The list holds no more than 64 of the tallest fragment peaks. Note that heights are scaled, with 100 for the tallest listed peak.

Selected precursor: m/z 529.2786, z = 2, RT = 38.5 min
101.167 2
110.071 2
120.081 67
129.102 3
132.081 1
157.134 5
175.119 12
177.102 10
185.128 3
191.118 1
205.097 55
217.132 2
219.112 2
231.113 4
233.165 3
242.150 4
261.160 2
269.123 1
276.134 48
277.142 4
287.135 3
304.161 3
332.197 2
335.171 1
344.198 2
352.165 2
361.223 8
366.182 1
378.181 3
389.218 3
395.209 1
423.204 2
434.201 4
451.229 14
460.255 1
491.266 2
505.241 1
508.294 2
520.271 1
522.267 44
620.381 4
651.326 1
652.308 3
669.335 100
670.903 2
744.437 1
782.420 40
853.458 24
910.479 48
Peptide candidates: {"FGALFAFER": "99%"}
Modifications: none | Elemental formula: C52H72N12O12 | Theoretical neutral mass: 1056.5393 Da | Share of listed intensity explained: 93% | Cleavages seen: 8 of 8 | Observed mass: 1056.543 Da
Ion assignments: [(669.34, "y5+"), (120.08, "imm F"), (205.10, "b2+"), (910.48, "y8+"), (276.13, "b3+"), (522.27, "y4+"), (782.42, "y6+"), (853.46, "y7+"), (451.23, "y3+"), (175.12, "y1+"), (177.10, "a2+"), (361.22, "a4+"), (157.13, "internal AL-CO"), (434.20, "y3-NH3+"), (242.15, "internal GAL"), (233.17, "internal LF-CO"), (389.22, "b4+"), (304.16, "y2+"), (652.31, "y5-NH3+"), (185.13, "internal AL"), (287.14, "y2-NH3+"), (219.11, "internal FA"), (332.20, "internal ALF"), (261.16, "internal LF"), (505.24, "y4-NH3+"), (335.17, "y5++"), (520.27, "prec-H2O++"), (191.12, "internal FA-CO"), (366.18, "internal FAF"), (651.33, "y5-H2O+")]

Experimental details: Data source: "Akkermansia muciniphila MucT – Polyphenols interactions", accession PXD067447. In terms of species, the sample is from Akkermansia muciniphila ATCC BAA-835. Experimental condition: strain: MucT (ATCC BAA-835); material: cells; medium: basal medium; treatment: vehicle control; time: 12 h. Protease for the digest: trypsin. Spectra were recorded on Orbitrap Exploris 480 using HCD fragmentation.